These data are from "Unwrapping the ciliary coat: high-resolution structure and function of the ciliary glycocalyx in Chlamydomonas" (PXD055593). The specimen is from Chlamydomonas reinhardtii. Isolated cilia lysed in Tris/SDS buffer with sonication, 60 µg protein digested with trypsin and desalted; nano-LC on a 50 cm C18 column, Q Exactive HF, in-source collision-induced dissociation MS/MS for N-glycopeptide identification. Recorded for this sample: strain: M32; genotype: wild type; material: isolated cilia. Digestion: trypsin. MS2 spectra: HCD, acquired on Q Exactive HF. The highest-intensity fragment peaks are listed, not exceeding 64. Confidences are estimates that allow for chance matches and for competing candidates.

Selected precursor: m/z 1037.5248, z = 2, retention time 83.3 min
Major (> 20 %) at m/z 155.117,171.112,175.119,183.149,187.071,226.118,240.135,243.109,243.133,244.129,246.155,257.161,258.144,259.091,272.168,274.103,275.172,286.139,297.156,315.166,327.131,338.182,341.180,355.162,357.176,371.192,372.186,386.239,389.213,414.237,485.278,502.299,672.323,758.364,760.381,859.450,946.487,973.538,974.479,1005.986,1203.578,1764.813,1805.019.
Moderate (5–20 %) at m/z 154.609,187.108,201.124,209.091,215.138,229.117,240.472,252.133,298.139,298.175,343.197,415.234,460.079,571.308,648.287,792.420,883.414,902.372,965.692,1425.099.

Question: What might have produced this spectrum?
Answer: KDAVATGDIEGASVEELNQK
Probability correct: 98%
Close rivals: none found

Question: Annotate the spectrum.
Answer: 275.17 y2 +QK | 389.21 y3 +N | 502.30 y4 +L | 760.38 y6 +EE | 859.45 y7 +V | 946.49 y8 +S | 1203.58 y11 +EGA | 244.13 b2 +KD | 315.17 b3 +A | 414.24 b4 +V | 485.28 b5 +A | 758.36 b8 +TGD | 257.16 y2-H2O | 258.14 y2-NH3 | 372.19 y3-NH3 | 226.12 b2-H2O | 297.16 b3-H2O | 298.14 b3-NH3 | 386.24 a4 | 274.10 int TGD | 286.14 int DAV | 343.20 int AVAT | 357.18 int ELN | 371.19 int IEGA

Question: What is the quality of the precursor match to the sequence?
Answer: Theoretical m/z 1037.5186; mass error +6.0 ppm.

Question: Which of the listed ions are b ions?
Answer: b2, b3, b4, b5 and b8.